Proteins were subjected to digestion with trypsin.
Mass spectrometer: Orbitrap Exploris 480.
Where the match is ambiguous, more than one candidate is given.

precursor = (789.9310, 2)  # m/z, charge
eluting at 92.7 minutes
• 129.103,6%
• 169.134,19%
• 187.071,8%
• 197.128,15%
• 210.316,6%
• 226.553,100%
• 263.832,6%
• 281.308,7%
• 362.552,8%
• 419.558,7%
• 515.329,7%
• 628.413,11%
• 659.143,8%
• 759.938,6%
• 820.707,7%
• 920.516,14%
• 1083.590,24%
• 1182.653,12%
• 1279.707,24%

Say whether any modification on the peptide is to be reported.
No.

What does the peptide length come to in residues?
Length: 13 residues.

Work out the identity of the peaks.
1279.707 y10
1083.590 y8
920.516 y7
1182.653 y9
628.413 y5
187.071 b2
515.329 y4

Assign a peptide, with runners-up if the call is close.
EGIPVYEYILINR
Reliability: 99%

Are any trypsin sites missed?
Count: 0.